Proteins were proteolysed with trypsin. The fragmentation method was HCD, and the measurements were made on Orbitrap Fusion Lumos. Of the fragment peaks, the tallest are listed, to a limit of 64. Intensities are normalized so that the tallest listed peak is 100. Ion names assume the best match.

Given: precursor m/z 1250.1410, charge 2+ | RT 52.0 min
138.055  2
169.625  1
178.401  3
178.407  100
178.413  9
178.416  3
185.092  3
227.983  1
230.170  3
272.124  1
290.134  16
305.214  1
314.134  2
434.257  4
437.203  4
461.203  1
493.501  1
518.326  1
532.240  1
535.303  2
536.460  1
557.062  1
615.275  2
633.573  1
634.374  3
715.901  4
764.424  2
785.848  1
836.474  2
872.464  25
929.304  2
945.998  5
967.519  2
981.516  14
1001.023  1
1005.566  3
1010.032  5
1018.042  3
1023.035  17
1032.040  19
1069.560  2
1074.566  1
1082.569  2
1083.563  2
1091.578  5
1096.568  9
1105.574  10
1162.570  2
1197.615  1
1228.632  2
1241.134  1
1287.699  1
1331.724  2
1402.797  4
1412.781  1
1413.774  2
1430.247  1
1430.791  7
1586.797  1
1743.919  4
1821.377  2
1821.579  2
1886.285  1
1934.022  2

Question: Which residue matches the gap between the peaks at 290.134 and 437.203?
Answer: Peak-to-peak difference 147.069; matches phenylalanine (F), residue mass 147.068.

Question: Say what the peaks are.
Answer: 290.134 (y3+), 437.203 (y4+), 434.257 (b1+), 535.303 (b2+), 634.374 (b3+), 1005.566 (b6+), 1331.724 (b10+), 1430.791 (b11+), 715.901 (b11++), 764.424 (b12++), 1743.919 (b14+), 872.464 (b14++), 945.998 (b15++), 981.516 (b16++), 1032.040 (b17++), 1105.574 (b18++), 1197.615 (b20++), 272.124 (y3-H2O+), 1412.781 (b11-H2O+), 1413.774 (b11-NH3+), 1023.035 (b17-H2O++), 1096.568 (b18-H2O++), 1402.797 (a11+), 1241.134 (p-H2O++), 185.092 (int(PS)), 314.134 (int(PTD)), 461.203 (int(PTDF)), 532.240 (int(PTDFA)), 305.214 (tag ion)

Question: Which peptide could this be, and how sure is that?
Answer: [TMTpro]-ETVSQRPGATVPTDFATFPSS [99%]

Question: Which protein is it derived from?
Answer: Dynactin subunit 1 (DCTN1, Q14203), residues 1209 to 1229.

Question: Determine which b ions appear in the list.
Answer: b1, b2, b3, b6, b10, b11, b12, b14, b15, b16, b17, b18 and b20.

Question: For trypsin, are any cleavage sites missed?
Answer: No.

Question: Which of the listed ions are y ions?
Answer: y3 and y4.